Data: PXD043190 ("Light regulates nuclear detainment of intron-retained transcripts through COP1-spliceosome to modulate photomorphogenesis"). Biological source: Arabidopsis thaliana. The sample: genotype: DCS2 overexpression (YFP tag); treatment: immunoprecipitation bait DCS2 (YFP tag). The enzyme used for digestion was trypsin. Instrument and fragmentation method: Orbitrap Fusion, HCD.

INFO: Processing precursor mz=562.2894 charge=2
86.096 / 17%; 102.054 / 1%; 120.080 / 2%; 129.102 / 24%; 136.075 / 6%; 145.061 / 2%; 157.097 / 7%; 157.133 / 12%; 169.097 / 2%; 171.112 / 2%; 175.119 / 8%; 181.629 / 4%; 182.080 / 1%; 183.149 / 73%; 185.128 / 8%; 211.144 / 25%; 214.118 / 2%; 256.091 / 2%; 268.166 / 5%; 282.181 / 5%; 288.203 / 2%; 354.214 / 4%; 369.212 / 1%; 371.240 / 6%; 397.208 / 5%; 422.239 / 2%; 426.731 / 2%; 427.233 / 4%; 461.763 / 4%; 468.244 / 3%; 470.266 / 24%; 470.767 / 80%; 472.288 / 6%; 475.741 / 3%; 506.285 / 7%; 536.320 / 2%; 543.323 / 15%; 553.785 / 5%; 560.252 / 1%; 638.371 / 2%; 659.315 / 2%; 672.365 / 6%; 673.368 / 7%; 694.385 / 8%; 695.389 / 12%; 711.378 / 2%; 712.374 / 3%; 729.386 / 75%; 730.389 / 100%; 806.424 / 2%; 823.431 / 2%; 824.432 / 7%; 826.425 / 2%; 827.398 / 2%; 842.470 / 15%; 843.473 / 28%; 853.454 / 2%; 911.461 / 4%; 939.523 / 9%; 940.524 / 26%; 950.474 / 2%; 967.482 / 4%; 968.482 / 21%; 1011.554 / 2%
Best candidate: GVGSEGTTFLR, 80%
Neutral mass: 1122.564 Da
Matched peaks:
86.096 / 17% <imm. L/I>; 102.054 / 1% <imm. E>; 120.080 / 2% <imm. F>; 129.102 / 24% <a2>; 136.075 / 6% <?>; 145.061 / 2% <?>; 157.097 / 7% <b2>; 157.133 / 12% <?>; 169.097 / 2% <?>; 171.112 / 2% <?>; 175.119 / 8% <y1>; 181.629 / 4% <?>; 182.080 / 1% <?>; 183.149 / 73% <?>; 185.128 / 8% <?>; 211.144 / 25% <?>; 214.118 / 2% <b3>; 256.091 / 2% <?>; 268.166 / 5% <?>; 282.181 / 5% <?>; 288.203 / 2% <y2>; 354.214 / 4% <?>; 369.212 / 1% <?>; 371.240 / 6% <?>; 397.208 / 5% <?>; 422.239 / 2% <?>; 426.731 / 2% <?>; 427.233 / 4% <?>; 461.763 / 4% <?>; 468.244 / 3% <?>; 470.266 / 24% <?>; 470.767 / 80% <?>; 472.288 / 6% <?>; 475.741 / 3% <?>; 506.285 / 7% <?>; 536.320 / 2% <y4>; 543.323 / 15% <?>; 553.785 / 5% <?>; 560.252 / 1% <?>; 638.371 / 2% <?>; 659.315 / 2% <?>; 672.365 / 6% <?>; 673.368 / 7% <?>; 694.385 / 8% <y6>; 695.389 / 12% <?>; 711.378 / 2% <?>; 712.374 / 3% <?>; 729.386 / 75% <?>; 730.389 / 100% <?>; 806.424 / 2% <?>; 823.431 / 2% <y7>; 824.432 / 7% <?>; 826.425 / 2% <?>; 827.398 / 2% <?>; 842.470 / 15% <?>; 843.473 / 28% <?>; 853.454 / 2% <?>; 911.461 / 4% <?>; 939.523 / 9% <?>; 940.524 / 26% <?>; 950.474 / 2% <?>; 967.482 / 4% <y9>; 968.482 / 21% <?>; 1011.554 / 2% <?>